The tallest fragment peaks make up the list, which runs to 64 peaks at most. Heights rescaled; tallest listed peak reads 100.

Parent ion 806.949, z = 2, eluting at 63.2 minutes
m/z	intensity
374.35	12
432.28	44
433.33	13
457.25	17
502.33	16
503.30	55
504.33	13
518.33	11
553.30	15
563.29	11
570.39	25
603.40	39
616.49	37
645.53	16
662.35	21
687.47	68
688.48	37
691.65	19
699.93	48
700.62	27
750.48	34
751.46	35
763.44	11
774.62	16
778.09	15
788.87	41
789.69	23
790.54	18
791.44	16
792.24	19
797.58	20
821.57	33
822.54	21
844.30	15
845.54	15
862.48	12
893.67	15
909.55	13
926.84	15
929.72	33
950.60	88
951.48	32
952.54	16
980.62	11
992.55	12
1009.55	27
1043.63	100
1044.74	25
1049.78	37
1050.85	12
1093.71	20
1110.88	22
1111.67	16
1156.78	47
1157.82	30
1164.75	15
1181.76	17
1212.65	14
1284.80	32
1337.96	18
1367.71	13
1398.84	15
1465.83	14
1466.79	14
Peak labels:
432.28: y4
503.30: y5
616.49: y6
687.47: y7
929.72: y9
1043.63: y10
1156.78: y11
1284.80: y12
1398.84: y13
699.93: y13^2
457.25: b4
570.39: b5
1181.76: b11
1337.96: b13
1466.79: b14
553.30: b5-NH3
909.55: b8-NH3
980.62: b9-NH3
1093.71: b10-NH3
1164.75: b11-NH3
433.33: y4 M+1
504.33: y5 M+1
688.48: y7 M+1
1044.74: y10 M+1
1157.82: y11 M+1
Best candidate: TLNQLNEIALAGVEK
Assignment confidence: almost certain
Matched intensity: 47%; Cleavages seen: 11 of 14; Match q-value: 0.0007; Neutral mass: 1611.883 Da; Residues whose order the peaks leave open: T1-L2, E7-I8, G12-V13

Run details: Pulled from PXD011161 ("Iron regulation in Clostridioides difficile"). The sample is from Clostridioides difficile 050-P50-2011. Sample conditions: material: cells (cytoplasmic proteome); genotype: wild type; treatment: high iron; dose: 15 µM iron; time: exponential growth phase; medium: Clostridium difficile minimal medium (CDMM). The peptides come from proteins digested with trypsin. Spectra from LTQ Orbitrap Elite, fragmentation method CID. The fragment scans are low resolution (about ±0.5 m/z).